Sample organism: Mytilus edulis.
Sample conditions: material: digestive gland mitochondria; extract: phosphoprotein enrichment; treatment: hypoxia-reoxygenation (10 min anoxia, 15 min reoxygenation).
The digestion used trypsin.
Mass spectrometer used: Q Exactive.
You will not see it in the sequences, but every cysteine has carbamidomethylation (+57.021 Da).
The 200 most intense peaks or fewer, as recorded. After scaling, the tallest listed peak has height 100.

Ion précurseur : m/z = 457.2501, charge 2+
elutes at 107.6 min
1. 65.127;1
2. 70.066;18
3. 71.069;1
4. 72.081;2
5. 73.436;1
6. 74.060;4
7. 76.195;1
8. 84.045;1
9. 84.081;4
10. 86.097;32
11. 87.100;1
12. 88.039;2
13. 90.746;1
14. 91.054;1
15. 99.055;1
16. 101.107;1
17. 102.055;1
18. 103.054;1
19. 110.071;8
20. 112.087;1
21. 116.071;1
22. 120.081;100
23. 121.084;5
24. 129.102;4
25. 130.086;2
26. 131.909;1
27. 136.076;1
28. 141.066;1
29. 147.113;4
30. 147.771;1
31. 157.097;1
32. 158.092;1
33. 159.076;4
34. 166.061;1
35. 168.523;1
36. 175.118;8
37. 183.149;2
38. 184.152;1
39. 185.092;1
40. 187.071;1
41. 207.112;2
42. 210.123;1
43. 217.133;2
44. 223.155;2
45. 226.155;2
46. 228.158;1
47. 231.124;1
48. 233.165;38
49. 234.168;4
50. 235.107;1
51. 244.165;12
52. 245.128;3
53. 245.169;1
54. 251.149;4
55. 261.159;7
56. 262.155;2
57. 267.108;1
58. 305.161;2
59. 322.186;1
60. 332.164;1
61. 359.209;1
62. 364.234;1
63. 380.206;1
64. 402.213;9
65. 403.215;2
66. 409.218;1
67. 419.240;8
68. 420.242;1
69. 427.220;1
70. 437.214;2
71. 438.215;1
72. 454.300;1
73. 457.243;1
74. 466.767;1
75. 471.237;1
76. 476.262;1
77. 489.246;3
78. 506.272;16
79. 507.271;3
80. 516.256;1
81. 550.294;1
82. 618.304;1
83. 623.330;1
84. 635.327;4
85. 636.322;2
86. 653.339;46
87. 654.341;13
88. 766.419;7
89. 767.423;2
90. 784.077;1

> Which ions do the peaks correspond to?
175.118 = y1, 322.186 = y2, 419.240 = y3, 506.272 = y4, 653.339 = y5, 766.419 = y6, 261.159 = b2, 158.092 = y1-NH3, 305.161 = y2-NH3, 402.213 = y3-NH3, 489.246 = y4-NH3, 245.128 = y4-NH3²⁺, 635.327 = y5-H2O, 233.165 = a2, 157.097 = internal SP-CO, 185.092 = internal SP, 207.112 = internal FS-CO, 235.107 = internal FS, 70.066 = immonium P, 86.097 = immonium L/I, 112.087 = immonium R-NH3, 120.081 = immonium F, 71.069 = immonium P 13C, 87.100 = immonium L/I 13C, 121.084 = immonium F 13C, 234.168 = a2 13C, 403.215 = y3-NH3 13C, 420.242 = y3 13C, 507.271 = y4 13C, 654.341 = y5 13C, 767.423 = y6 13C

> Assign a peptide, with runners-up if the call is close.
* FLFSPFR (high, 99%)

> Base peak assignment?
What appears at m/z 120.081 is immonium F, namely the immonium ion of phenylalanine.